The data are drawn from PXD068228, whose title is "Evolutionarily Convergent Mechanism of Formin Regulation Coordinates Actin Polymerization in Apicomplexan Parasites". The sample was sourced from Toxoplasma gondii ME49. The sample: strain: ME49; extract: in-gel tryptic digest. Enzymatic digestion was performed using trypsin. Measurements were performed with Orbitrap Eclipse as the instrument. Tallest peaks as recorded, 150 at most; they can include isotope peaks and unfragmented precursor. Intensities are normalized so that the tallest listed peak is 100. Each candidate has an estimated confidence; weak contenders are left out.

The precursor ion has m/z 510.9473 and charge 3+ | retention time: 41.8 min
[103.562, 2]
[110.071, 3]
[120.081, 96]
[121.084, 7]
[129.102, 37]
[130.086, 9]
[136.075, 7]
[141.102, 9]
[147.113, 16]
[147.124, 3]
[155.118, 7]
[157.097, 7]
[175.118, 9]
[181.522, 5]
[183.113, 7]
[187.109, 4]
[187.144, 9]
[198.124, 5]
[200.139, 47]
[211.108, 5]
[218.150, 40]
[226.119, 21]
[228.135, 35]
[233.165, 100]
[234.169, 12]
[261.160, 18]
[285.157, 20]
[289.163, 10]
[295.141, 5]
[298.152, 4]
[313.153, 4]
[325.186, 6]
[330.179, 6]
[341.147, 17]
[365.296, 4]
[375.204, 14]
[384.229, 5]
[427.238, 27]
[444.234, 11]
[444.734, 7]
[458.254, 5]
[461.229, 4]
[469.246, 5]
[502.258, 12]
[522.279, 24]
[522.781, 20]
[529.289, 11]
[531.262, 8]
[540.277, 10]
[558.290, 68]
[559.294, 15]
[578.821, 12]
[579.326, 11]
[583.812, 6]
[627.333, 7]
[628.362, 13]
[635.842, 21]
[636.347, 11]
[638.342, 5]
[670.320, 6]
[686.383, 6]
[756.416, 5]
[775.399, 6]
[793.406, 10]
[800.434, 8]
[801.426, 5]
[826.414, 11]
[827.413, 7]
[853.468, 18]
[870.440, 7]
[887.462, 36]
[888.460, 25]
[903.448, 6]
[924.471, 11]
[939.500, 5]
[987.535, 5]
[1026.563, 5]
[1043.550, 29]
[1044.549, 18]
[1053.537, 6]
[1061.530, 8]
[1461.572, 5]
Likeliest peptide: FINLGVSNKPGADAK, probability 0.99
Mods: none | Explained intensity: 72% | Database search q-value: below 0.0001 | Source protein: Myosin-D (Q9XYF6) | Protein's organism: Toxoplasma gondii | Order not fixed by the main ion series: F1-I2, G5-V6, P10-D13
Assignments: 120.081: Imm-F, 121.084: Imm-F 13C, 129.102: y1-18, 130.086: y1-17, 147.113: y1, 157.097: int(GV), 187.109: int(VS), 200.139: y2-18, 218.150: y2, 226.119: int(PGA), 228.135: int(IN), 233.165: a2, 234.169: a2 13C, 261.160: b2, 285.157: int(NLG), 330.179: int(SNK), 341.147: int(PGAD), 375.204: b3, 444.234: y9^2+, 444.734: y9^2+ 13C, 522.279: y11^2+, 522.781: y11^2+ 13C, 540.277: y6-18, 558.290: y6, 559.294: y6 13C, 578.821: y12^2+, 579.326: y12^2+ 13C, 627.333: y13-17^2+, 635.842: y13^2+, 636.347: y13^2+ 13C, 686.383: y7, 800.434: y8, 870.440: y9-17, 887.462: y9, 888.460: y9 13C, 1043.550: y11, 1044.549: y11 13C